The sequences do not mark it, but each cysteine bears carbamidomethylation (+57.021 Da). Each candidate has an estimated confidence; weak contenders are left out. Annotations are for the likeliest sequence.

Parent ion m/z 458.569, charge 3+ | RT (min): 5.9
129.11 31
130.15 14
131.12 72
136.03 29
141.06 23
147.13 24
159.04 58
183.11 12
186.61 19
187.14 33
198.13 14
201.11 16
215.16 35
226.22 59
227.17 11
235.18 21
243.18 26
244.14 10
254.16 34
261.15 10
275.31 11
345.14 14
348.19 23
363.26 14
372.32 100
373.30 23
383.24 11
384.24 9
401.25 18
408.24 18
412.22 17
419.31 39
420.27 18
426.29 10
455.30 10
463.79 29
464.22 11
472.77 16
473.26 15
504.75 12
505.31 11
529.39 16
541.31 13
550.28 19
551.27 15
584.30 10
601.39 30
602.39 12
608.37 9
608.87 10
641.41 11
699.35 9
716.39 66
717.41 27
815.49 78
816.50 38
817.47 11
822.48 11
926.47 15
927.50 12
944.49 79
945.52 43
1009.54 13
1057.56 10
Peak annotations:
147.13	y1
275.31	y2
372.32	y3
601.39	y5
716.39	y6
815.49	y7
408.24	y7^2
944.49	y8
472.77	y8^2
1057.56	y9
529.39	y9^2
608.37	y11^2
159.04	b2
550.28	b11^2
129.11	y1-18
584.30	y5-17
699.35	y6-17
141.06	b2-18
198.13	b3-18
412.22	b5-18
131.12	a2
541.31	b6-18 or b11-18^2
373.30	y3 isotope
602.39	y5 isotope
717.41	y6 isotope
816.50	y7 isotope
945.52	y8 isotope
Peptide: GTGTIEVDNDPKK
Confidence in the match: 0.99
Modifications: none; Formula: C57H96N16O23; Explained intensity: 56%; Backbone bonds with an ion: 9 of 12; Species: Nitrosopumilus maritimus; Neutral mass: 1372.685 Da

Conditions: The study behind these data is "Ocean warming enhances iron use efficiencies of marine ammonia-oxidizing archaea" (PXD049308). Source species: Nitrosopumilus maritimus SCM1. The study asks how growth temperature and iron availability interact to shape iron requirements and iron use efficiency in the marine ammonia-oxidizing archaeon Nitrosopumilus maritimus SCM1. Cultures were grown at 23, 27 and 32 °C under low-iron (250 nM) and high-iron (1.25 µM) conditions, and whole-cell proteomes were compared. Peptides were produced with trypsin as the protease. These spectra were measured on Orbitrap Fusion. Expect fragment mass errors of up to 0.5 m/z.